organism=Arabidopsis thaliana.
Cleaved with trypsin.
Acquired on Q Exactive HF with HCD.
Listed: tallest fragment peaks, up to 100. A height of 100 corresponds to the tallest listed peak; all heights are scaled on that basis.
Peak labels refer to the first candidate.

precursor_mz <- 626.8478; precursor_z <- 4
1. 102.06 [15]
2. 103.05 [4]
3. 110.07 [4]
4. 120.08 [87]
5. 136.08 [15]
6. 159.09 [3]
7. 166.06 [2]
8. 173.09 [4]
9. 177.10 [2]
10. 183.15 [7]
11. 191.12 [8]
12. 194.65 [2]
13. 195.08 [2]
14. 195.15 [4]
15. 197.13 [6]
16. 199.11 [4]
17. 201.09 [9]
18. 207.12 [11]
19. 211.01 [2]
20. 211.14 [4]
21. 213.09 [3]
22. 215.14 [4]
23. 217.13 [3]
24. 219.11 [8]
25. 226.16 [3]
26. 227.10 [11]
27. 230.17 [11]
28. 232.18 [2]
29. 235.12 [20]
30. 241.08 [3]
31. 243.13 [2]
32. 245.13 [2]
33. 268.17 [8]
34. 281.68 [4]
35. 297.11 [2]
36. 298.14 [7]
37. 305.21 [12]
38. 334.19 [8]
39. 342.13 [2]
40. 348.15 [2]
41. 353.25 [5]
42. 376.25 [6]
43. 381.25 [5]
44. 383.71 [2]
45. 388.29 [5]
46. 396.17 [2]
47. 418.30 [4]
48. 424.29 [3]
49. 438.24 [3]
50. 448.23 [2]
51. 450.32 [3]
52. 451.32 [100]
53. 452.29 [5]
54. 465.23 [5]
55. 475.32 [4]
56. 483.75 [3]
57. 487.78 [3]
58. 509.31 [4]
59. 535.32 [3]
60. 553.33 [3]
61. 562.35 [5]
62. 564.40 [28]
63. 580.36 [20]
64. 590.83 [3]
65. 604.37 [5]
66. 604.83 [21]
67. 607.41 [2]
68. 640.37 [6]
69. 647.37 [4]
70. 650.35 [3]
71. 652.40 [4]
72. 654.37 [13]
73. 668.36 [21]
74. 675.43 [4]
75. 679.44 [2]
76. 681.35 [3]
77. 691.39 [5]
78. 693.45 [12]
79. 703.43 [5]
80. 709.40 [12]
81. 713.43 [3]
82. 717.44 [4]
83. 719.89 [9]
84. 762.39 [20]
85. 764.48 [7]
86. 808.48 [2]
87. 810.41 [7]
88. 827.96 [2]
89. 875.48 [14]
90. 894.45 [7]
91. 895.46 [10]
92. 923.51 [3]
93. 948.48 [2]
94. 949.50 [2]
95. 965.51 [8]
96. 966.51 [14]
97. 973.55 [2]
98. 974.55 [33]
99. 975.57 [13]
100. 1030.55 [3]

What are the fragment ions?
- imm. E, 102.06
- imm. H, 110.07
- imm. F, 120.08
- internal VP, 197.13
- internal PH-CO, 207.12
- internal IE-CO, 215.14
- internal PF-CO, 217.13
- y1++, 226.16
- internal PH, 235.12
- internal IE, 243.13
- internal PF, 245.13
- y2-H2O++, 281.68
- tag ion, 305.21
- internal VPH, 334.19
- b1+, 376.25
- y1+, 451.32
- internal PHVM, 465.23
- b2+, 475.32
- y2-H2O+, 562.35
- y2+, 580.36
- b9++, 604.83
- b4+, 647.37
- b10++, 654.37
- y3-H2O+, 691.39
- y3+, 709.40
- b11++, 719.89
- b5+, 762.39
- b6+, 875.48
- b7+, 974.55

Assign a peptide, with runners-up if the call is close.
[+304.2071]-AVGDDIVPHVMPFIEEK[+304.2071] (prob. 99%)

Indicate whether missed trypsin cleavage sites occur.
No, none.